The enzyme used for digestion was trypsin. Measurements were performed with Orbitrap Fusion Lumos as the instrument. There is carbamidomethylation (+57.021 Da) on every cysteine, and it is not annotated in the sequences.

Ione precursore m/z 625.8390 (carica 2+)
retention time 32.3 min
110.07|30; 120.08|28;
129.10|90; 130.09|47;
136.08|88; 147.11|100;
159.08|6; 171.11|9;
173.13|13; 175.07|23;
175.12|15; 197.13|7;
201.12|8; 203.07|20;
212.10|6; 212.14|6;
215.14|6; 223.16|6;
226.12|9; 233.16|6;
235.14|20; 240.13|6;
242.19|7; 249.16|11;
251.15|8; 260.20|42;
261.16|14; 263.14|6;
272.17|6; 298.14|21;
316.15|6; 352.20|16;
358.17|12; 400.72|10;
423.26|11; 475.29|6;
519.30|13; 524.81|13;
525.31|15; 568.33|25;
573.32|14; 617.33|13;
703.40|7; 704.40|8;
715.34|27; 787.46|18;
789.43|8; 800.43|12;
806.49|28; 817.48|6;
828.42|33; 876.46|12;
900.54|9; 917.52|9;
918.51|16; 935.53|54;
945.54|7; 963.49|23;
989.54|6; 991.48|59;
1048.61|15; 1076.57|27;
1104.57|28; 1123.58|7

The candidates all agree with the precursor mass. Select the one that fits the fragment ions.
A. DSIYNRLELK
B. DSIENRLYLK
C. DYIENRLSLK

DSIENRLYLK, candidate B. Count of matched b and y ions: 10 for A, 15 for B and 5 for C.

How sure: 99%
Peaks accounted for: 129.10 [y1-H2O]; 130.09 [y1-NH3]; 136.08 [Imm-Y]; 147.11 [y1]; 173.13 [SI-CO internal]; 175.07 [a2]; 201.12 [SI internal]; 203.07 [b2]; 242.19 [y2-H2O]; 260.20 [y2]; 298.14 [b3-H2O]; 316.15 [b3]; 358.17 [b6²⁺]; 423.26 [y3]; 524.81 [y8²⁺]; 525.31 [y8²⁺ M+1]; 568.33 [y9²⁺]; 617.33 [parent-NH3²⁺]; 715.34 [b6]; 800.43 [a7]; 806.49 [y6]; 828.42 [b7]; 917.52 [y7-H2O]; 918.51 [y7-NH3]; 935.53 [y7]; 963.49 [a8]; 991.48 [b8]; 1048.61 [y8]; 1076.57 [a9]; 1104.57 [b9]